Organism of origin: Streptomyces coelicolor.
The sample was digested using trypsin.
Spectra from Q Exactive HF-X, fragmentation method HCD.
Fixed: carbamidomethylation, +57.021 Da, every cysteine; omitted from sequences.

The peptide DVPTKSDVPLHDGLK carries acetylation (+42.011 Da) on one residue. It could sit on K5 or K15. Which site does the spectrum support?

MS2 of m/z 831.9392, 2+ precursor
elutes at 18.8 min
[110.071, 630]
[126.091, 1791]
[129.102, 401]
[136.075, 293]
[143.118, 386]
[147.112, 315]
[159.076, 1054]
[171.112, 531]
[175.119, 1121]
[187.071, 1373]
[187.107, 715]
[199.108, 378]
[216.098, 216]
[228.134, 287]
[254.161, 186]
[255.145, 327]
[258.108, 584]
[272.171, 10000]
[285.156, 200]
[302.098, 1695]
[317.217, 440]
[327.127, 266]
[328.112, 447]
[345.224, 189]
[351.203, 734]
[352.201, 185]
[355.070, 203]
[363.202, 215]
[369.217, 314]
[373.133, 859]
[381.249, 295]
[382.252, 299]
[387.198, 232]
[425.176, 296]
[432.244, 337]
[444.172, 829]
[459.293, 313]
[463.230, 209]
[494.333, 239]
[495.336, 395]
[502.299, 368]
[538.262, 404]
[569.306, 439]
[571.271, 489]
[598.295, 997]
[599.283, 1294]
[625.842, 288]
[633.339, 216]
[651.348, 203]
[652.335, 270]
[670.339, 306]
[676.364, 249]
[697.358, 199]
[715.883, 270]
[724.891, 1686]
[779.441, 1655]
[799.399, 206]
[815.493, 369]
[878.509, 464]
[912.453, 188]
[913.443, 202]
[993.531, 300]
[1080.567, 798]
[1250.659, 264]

The modified residue is K5: DVPTK(+42.01)SDVPLHDGLK. There is a fit between y7 at 779.441, y8 at 878.509 and y10 at 1080.567 and K5, and none between y7 at 779.441, y8 at 878.509 and y10 at 1080.567 and K15.

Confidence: 0.99
Matched peaks:
mz,ion
110.071,immonium H
126.091,immonium K(ac)-NH3
129.102,y1-H2O
143.118,immonium K(ac)
147.112,y1
187.107,a2
317.217,y3
432.244,y4
463.230,int. PLHD
569.306,y5
571.271,int. PTK(+42.01)SD
625.842,y11++
633.339,int. PLHDGL
652.335,b6-H2O
670.339,b6
676.364,y12++
715.883,y13-H2O++
724.891,y13++
779.441,y7
878.509,y8
993.531,y9
1080.567,y10
1250.659,y11